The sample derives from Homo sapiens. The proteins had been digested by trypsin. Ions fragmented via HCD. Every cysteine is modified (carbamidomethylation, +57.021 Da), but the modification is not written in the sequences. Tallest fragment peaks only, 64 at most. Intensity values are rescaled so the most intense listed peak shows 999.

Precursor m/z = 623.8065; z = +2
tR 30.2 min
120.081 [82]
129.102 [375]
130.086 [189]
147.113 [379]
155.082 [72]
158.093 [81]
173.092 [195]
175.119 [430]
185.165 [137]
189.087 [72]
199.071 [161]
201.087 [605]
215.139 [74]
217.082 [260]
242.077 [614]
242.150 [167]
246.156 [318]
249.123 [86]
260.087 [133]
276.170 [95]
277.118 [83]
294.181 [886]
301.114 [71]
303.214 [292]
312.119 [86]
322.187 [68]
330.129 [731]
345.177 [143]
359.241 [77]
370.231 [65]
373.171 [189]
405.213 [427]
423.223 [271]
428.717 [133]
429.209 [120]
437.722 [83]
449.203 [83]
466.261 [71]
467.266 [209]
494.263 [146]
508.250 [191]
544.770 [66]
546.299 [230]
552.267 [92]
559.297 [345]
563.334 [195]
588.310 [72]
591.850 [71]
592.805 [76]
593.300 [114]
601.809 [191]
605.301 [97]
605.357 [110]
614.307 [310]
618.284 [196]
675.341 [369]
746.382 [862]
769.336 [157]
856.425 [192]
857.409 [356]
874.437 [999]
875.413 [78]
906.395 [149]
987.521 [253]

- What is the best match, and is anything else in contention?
  1. [Carbamyl]-SEIQAEQDRK, 0.99

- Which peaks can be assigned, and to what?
  y1 at 147.11; y2 at 303.21; y4 at 546.30; y5 at 675.34; y6 at 746.38; y7 at 874.44; y7^2 at 437.72; y8 at 987.52; y8^2 at 494.26; b2 at 260.09; b3 at 373.17; y1-18 at 129.10; y1-17 at 130.09; y7-18 at 856.43; y7-17 at 857.41; y7-18^2 at 428.72; y7-17^2 at 429.21; b2-18 at 242.08; a3 at 345.18

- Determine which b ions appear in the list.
  b2 and b3.